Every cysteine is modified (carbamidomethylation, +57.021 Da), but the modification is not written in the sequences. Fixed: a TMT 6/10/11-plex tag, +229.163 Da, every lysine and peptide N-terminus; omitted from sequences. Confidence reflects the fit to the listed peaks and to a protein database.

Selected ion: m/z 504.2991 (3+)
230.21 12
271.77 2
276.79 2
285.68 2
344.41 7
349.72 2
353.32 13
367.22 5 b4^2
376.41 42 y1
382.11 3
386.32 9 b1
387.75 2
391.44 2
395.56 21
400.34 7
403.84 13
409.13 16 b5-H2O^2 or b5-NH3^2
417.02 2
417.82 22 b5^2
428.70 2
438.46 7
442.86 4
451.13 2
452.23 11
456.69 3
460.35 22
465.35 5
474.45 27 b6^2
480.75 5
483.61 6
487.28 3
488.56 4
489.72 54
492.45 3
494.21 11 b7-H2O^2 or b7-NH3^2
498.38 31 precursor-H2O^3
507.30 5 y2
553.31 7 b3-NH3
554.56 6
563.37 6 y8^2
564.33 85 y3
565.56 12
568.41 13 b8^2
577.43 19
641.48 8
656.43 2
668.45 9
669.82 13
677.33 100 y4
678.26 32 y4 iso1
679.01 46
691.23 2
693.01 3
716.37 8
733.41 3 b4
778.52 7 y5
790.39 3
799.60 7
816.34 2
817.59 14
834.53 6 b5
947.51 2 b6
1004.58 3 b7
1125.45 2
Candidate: RPSYTLGMK (prob. 0.99)
Modifications: only the fixed ones | Elemental formula: C62[13C]8H117N15[15N]2O17S | Calculated monoisotopic mass: 1509.8743 Da | Bonds covered: 6 of 8

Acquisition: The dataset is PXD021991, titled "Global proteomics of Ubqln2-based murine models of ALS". The study's record names Homo sapiens and Mus musculus. Conditions of this sample: material: hippocampus; tmt channels: Ubqln2 knockout and wild type littermates mixed; method: TMT10-plex SPS-MS3, Orbitrap Fusion; fraction: 4. The protease used was trypsin. Fragmentation technique: CID. Fragments were measured at unit resolution, so match them within 0.5 m/z.